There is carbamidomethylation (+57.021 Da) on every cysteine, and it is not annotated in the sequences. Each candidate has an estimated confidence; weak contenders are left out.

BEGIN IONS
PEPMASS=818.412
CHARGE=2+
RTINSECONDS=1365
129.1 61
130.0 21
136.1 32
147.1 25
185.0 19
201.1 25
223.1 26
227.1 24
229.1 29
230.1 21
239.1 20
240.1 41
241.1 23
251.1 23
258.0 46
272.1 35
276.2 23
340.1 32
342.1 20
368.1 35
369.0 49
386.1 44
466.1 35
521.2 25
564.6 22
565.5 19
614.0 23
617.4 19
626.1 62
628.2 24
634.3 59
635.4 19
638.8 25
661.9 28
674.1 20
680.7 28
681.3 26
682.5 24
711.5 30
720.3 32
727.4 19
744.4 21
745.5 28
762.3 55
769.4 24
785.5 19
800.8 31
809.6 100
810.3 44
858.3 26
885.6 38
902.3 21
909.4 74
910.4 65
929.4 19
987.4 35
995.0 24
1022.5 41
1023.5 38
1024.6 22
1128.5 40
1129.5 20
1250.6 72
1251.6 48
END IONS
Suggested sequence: QEQPMLFQGSTITR 99%
Elemental formula: C70H114N20O23S
Intensity explained: 42%
Species: Drosophila melanogaster
Order not shown by the fragments: Q1-E2, P4-M5, G9-I12, T13-R14
Peaks accounted for:
m/z 276.2: y2
m/z 634.3: y6
m/z 762.3: y7
m/z 909.4: y8
m/z 1022.5: y9
m/z 1250.6: y11
m/z 626.1: y11²⁺
m/z 258.0: b2
m/z 386.1: b3
m/z 614.0: b5
m/z 727.4: b6
m/z 240.1: b2-H2O
m/z 368.1: b3-H2O
m/z 369.0: b3-NH3
m/z 466.1: b4-NH3
m/z 1128.5: b10-H2O
m/z 809.6: p-H2O²⁺
m/z 635.4: y6 isotope
m/z 1251.6: y11 isotope

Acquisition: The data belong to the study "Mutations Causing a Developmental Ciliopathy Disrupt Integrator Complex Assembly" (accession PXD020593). The study covers Drosophila melanogaster and Homo sapiens. Experimental condition: strain: S2. Proteins were digested with trypsin. The instrument used was Orbitrap Fusion. Low-resolution MS/MS; allow 0.5 m/z on fragment masses.